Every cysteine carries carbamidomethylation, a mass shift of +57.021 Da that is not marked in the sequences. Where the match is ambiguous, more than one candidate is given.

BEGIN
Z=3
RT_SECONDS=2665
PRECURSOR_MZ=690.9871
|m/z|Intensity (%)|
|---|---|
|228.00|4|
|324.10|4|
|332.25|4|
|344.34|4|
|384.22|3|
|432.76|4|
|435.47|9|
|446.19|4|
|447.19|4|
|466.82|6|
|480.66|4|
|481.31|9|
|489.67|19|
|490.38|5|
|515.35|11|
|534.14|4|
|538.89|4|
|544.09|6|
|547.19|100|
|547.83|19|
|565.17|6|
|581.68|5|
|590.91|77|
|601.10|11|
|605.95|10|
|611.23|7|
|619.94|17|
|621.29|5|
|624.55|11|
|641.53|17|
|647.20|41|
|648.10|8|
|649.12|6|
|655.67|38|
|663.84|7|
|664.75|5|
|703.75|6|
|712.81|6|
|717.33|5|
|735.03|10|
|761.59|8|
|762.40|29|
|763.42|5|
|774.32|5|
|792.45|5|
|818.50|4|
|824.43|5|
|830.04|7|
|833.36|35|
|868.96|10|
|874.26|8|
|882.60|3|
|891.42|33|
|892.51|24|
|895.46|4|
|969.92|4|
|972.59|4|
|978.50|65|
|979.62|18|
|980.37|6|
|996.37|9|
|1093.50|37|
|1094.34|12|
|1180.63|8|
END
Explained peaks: 647.20 (y5+) | 324.10 (y5++) | 762.40 (y6+ +D) | 833.36 (y7+ +A) | 996.37 (y8+ +Y) | 1093.50 (y9+ +P) | 547.19 (y9++) | 1180.63 (y10+ +S) | 590.91 (y10++) | 792.45 (b7+) | 891.42 (b8+ +V) | 446.19 (b8++) | 978.50 (b9+ +S) | 489.67 (b9++) | 619.94 (b11++ +PY) | 655.67 (b12++ +A) | 712.81 (b13++ +D) | 761.59 (b14++ +P) | 818.50 (b15++ +N) | 868.96 (b16++ +T) | 717.33 (b6-H2O+) | 774.32 (b7-H2O+) | 648.10 (y5+ isotope) | 763.42 (y6+ isotope) | 892.51 (b8+ isotope) | 979.62 (b9+ isotope) | 1094.34 (y9+ isotope)
Likeliest peptide: RFLCTGGVSPYADPNTCR (confidence 0.99)
PTMs: only the fixed ones
Elemental formula: C87H135N27O28S2
Theoretical neutral mass: 2069.9411 Da
Intensity explained: 72%
Bonds covered: 10 of 17
From protein: Complement factor B (CFB, P00751)
Position in protein: 679-696
Taxon: Homo sapiens
Precursor neutral mass: 2069.939 Da
Cleavage: one end was not made by the enzyme
Order not fixed by the main ion series: R1-G7, C17-R18

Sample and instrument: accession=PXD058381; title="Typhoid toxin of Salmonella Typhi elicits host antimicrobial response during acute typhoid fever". The sample was prepared from Homo sapiens. Experimental condition: material: blood plasma, immunodepleted of 14 abundant proteins. Digestion: trypsin. Mass spectrometer: LTQ Orbitrap Elite. Fragmentation method: CID. The fragment scans are low resolution (about ±0.5 m/z).